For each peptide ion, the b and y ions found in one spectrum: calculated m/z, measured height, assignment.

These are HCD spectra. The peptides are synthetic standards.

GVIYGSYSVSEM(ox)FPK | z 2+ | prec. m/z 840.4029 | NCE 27
1247.56[100] = y11
270.18[99] = b3
940.44[73] = y8
754.34[64] = y6
1103.51[39] = y9
1190.54[35] = y10
1410.62[34] = y12
705.82[33] = y12 2+
853.41[32] = y7
244.17[30] = y2
538.27[17] = y4
667.31[12] = y5
157.10[12] = b2
577.30[11] = b6
391.23[11] = y3
762.36[10] = y13 2+
490.27[9] = b5
433.24[8] = b4
740.36[5] = b7
827.39[3] = b8
147.11[3] = y1
1523.71[2] = y13
1013.49[1] = b10

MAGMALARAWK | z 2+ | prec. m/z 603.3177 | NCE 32
815.49[100] = y7
1003.55[96] = y9
260.11[92] = b3
744.45[59] = y6
203.08[49] = b2
631.37[44] = y5
502.28[42] = y9 2+
537.80[41] = y10 2+
1074.59[37] = y10
147.11[20] = y1
946.53[20] = y8
1059.52[14] = b10
873.44[14] = b9
473.77[12] = y8 2+
560.33[10] = y4
408.25[9] = y7 2+
802.41[7] = b8
391.15[7] = b4
333.19[7] = y2
462.18[6] = b5
404.23[4] = y3
530.26[2] = b10 2+
437.23[2] = b9 2+
372.73[2] = y6 2+
401.71[2] = b8 2+

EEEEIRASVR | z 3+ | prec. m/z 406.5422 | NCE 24
480.27[100] = y8 2+
415.75[61] = y7 2+
351.22[58] = y6 2+
294.68[35] = y5 2+
544.79[11] = y9 2+
432.26[6] = y4
259.09[5] = b2
361.22[4] = y3
175.12[3] = y1
274.19[2] = y2
388.14[1] = b3
181.11[1] = y3 2+
216.63[1] = y4 2+
517.18[1] = b4

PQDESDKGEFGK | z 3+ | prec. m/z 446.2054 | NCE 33
537.27[100] = y5
351.20[70] = y3
226.12[69] = b2
204.13[67] = y2
147.11[59] = y1
341.15[38] = b3
556.25[34] = y10 2+
434.21[30] = y8 2+
665.36[25] = y6
867.42[22] = y8
470.19[20] = b4
672.25[19] = b6
333.18[16] = y6 2+
780.39[14] = y7
498.74[14] = y9 2+
480.25[12] = y4
493.71[11] = b9 2+
996.46[7] = y9
1111.49[7] = y10
595.75[3] = b11 2+
390.70[3] = y7 2+
800.34[3] = b7

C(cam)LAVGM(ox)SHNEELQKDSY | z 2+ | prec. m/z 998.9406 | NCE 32
345.16[100] = b3
274.12[44] = b2
512.24[40] = y4
864.89[17] = b15 2+
1244.50[13] = b11
640.29[12] = y5
862.38[11] = y15 2+
908.40[10] = b16 2+
1357.59[6] = b12
1125.51[5] = y9
753.38[5] = y6
444.23[5] = b4
622.76[5] = b11 2+
1553.65[4] = y13

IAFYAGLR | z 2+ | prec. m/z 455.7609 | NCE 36
726.39[100] = y6
579.32[85] = y5
416.26[83] = y4
797.43[72] = y7
185.13[55] = b2
175.12[45] = y1
345.22[22] = y3
332.20[4] = b3
288.20[3] = y2
623.32[1] = b6
290.17[1] = y5 2+

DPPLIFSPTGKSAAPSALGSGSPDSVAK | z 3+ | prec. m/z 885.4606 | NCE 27
815.43[100] = y18 2+
636.83[98] = y14 2+
904.44[79] = y10
423.22[60] = b4
1060.04[60] = y23 2+
1272.64[59] = y14
847.42[56] = y9
536.31[56] = b5
1221.65[52] = y26 2+
942.99[52] = y21 2+
310.14[42] = b3
986.50[39] = y22 2+
1017.52[39] = y11
683.38[36] = b6
213.09[33] = b2
1116.58[30] = y24 2+
1382.73[29] = b14
770.41[26] = b7
672.34[22] = y15 2+
1088.56[22] = y12
616.33[20] = y6
760.38[19] = y8
147.11[17] = y1
819.43[16] = b17 2+
1175.59[14] = y13
404.25[13] = y4
1068.55[11] = b23 2+
218.15[11] = y2
691.87[10] = b14 2+
783.91[10] = b16 2+

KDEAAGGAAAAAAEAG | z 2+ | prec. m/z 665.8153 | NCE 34
457.22[100] = b11 2+
421.70[83] = b10 2+
842.40[54] = b10
913.44[53] = b11
492.74[39] = b12 2+
771.36[34] = b9
984.47[33] = b12
386.19[28] = b9 2+
147.08[23] = y2
1055.51[17] = b13
700.33[17] = b8
515.25[13] = b5
444.21[8] = b4
528.26[7] = b13 2+
276.12[6] = y3
244.13[5] = b2
350.67[5] = b8 2+
1184.55[5] = b14
629.29[4] = b7
572.27[4] = b6
373.17[3] = b3
347.16[2] = y4
418.19[1] = y5
489.23[1] = y6
592.78[1] = b14 2+

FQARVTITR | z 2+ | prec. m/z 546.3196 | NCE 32
175.12[100] = y1
276.13[50] = b2
917.52[35] = b8
589.37[33] = y5
816.47[28] = b7
490.30[22] = y4
703.39[16] = b6
503.27[13] = b4
276.17[11] = y2
389.25[10] = y3
408.76[8] = y7 2+
373.24[7] = y6 2+
347.17[7] = b3
472.79[7] = y8 2+
602.34[4] = b5
352.20[4] = b6 2+

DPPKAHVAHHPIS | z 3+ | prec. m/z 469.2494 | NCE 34
597.33[100] = y11 2+
106.05[92] = y1
316.19[48] = y3
110.07[45] = imm H
545.78[20] = b10 2+
219.13[16] = y2
213.09[16] = b2
661.34[15] = y6
968.51[9] = y9
453.25[9] = y4
897.47[9] = y8

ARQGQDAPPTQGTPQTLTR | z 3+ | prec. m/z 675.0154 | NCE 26
727.35[100] = b7
648.85[82] = y12 2+
715.41[54] = y6
873.48[33] = y8
656.31[24] = b6
358.21[21] = y6 2+
412.70[19] = b8 2+
1199.64[17] = y11
276.17[14] = y2
364.18[12] = b7 2+
1001.54[12] = y9
654.82[12] = b13 2+
604.29[12] = b12 2+
1022.50[10] = b10
816.46[8] = y7
511.75[7] = b10 2+
824.40[6] = b8
1102.59[6] = y10
1207.58[5] = b12
1296.69[5] = y12
1308.63[4] = b13
408.73[4] = y7 2+
461.23[4] = b9 2+
175.12[4] = y1